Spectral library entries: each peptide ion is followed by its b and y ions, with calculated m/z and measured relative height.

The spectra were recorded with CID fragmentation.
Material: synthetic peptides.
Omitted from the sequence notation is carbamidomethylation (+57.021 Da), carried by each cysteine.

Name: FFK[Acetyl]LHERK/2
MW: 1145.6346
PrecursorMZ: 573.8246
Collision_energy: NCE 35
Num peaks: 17
285.1613 5 y4^2
295.1441 11 b2
303.2139 47 y2
358.2000 1 b5^2
422.7213 2 b6^2
426.7561 75 y6^2
432.2565 41 y3
465.2496 100 b3
500.7718 91 b7^2
569.3154 26 y4
578.3337 4 b4
682.3995 85 y5
715.3926 29 b5
844.4352 59 b6
852.5050 45 y6
999.5734 3 y7
1000.5363 17 b7

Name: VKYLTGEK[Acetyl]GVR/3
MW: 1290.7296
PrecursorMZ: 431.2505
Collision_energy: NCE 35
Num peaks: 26
175.1190 9 y1
228.1707 23 b2
251.1608 22 y4^2
274.1874 7 y2
303.1865 5 b5^2
315.6821 11 y5^2
331.2088 99 y3
331.6972 12 b6^2
344.1928 66 y6^2
391.2340 5 b3
394.7167 100 y7^2
396.2185 26 b7^2
451.2587 8 y8^2
481.2713 47 b8^2
501.3144 47 y4
504.3181 32 b4
509.7820 5 b9^2
532.7904 71 y9^2
559.3162 7 b10^2
596.8379 33 y10^2
605.3657 25 b5
630.3569 6 y5
662.3872 7 b6
687.3784 11 y6
788.4261 6 y7
791.4298 7 b7

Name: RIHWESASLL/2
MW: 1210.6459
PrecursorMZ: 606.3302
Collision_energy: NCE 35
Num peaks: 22
245.1860 9 y2
270.1924 4 b2
332.2180 4 y3
361.6903 4 b5^2
403.2551 4 y4
405.2063 9 b6^2
407.2514 21 b3
440.7249 32 b7^2
471.7376 4 y8^2
484.2408 100 b8^2
490.2871 9 y5
528.2797 4 y9^2
540.7829 51 b9^2
593.3307 19 b4
619.3297 4 y6
722.3733 18 b5
805.4091 11 y7
809.4053 5 b6
880.4424 23 b7
942.4680 4 y8
967.4744 19 b8
1080.5585 4 b9

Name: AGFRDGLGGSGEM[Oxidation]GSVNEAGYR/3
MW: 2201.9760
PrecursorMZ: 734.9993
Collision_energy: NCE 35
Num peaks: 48
338.1823 5 y2
355.1668 1 y6^2
395.2037 31 y3
404.7010 1 y7^2
432.2354 5 b4
459.7250 1 b10^2
466.2408 35 y4
476.7278 2 y9^2
488.2358 2 b11^2
547.2623 10 b5
550.2455 29 y10^2
552.7571 25 b12^2
595.2834 23 y5
604.2838 5 b6
614.7668 9 y11^2
626.2748 53 b13^2
643.2775 22 y12^2
654.7855 22 b14^2
686.7935 17 y13^2
698.3015 32 b15^2
709.3264 100 y6
715.3043 18 y14^2
717.3679 56 b7
743.8150 6 y15^2
747.8357 12 b16^2
774.3893 15 b8
800.3570 3 y16^2
804.8572 22 b17^2
808.3948 45 y7
828.8677 8 y17^2
831.4108 15 b9
869.3785 39 b18^2
886.3812 10 y18^2
895.4268 32 y8
904.8970 28 b19^2
918.4428 22 b10
933.4078 8 b20^2
952.4483 65 y9
964.4318 5 y19^2
975.4643 10 b11
1014.9395 19 b21^2
1037.9659 2 y20^2
1099.4836 22 y10
1104.5068 24 b12
1228.5262 2 y11
1251.5422 3 b13
1285.5477 2 y12
1494.6642 1 b16

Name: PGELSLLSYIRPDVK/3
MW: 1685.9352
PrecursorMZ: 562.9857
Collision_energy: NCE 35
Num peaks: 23
246.1812 25 y2
284.1241 4 b3
397.2082 5 b4
458.2609 1 y4
484.2402 2 b5
489.2744 1 y8^2
545.8164 3 y9^2
597.3243 3 b6
602.3585 2 y10^2
614.3621 2 y5
615.3481 6 b11^2
645.8745 8 y11^2
702.4165 5 y12^2
710.4083 3 b7
721.3879 100 b13^2
727.4461 1 y6
766.9377 9 y13^2
770.9221 3 b14^2
795.4485 18 y14^2
797.4404 2 b8
960.5037 1 b9
977.5414 2 y8
1073.5878 2 b10

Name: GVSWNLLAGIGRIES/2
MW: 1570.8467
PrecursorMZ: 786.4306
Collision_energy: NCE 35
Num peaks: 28
235.0925 2 y2
348.1765 10 y3
430.2085 2 b4
504.2776 21 y4
544.2514 2 b5
561.2991 93 y5
612.8460 40 b12^2
657.3355 11 b6
664.8697 6 y12^2
669.3881 41 b13^2
674.3832 18 y6
708.3857 12 y13^2
731.4046 84 y7
733.9094 100 b14^2
757.9199 70 y14^2
770.4196 14 b7
802.4418 51 y8
841.4567 26 b8
898.4781 8 b9
915.5258 31 y9
1011.5622 40 b10
1028.6099 12 y10
1068.5836 18 b11
1142.6528 12 y11
1224.6848 48 b12
1328.7321 2 y12
1337.7688 35 b13
1415.7642 2 y13

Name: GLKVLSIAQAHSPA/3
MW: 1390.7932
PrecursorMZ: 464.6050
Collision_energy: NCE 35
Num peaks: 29
171.1128 2 b2
187.1077 11 y2
199.6417 5 b4^2
256.1837 1 b5^2
274.1397 12 y3
299.2078 7 b3
305.6508 29 y6^2
341.1694 87 y7^2
356.2418 22 b7^2
391.7604 100 b8^2
398.2762 20 b4
411.1987 19 y4
441.2274 36 y9^2
455.7896 59 b9^2
482.2358 53 y5
491.3082 13 b10^2
497.7694 4 y10^2
511.3603 23 b5
547.3036 5 y11^2
559.8376 24 b11^2
598.3923 34 b6
603.3537 77 b12^2
610.2944 99 y6
611.3511 48 y12^2
651.8801 14 b13^2
667.8932 1 y13^2
681.3315 40 y7
711.4763 69 b7
782.5134 16 b8

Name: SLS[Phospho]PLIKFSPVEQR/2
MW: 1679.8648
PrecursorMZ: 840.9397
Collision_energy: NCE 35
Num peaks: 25
303.1775 3 y2
368.1217 1 b3
432.2201 1 y3
495.7720 1 y8^2
552.3140 2 y9^2
575.7990 4 b10^2
578.2585 2 b5
608.8561 2 y10^2
625.3333 1 b11^2
628.3413 8 y5
657.3824 100 y11^2
689.8546 5 b12^2
691.3426 3 b6
715.3734 11 y6
740.8816 7 y12^2
753.8839 3 b13^2
797.4236 6 y13^2
819.4376 9 b7
862.4418 15 y7
966.5060 2 b8
990.5367 22 y8
1053.5381 3 b9
1103.6207 6 y9
1313.7576 5 y11
1378.7018 1 b12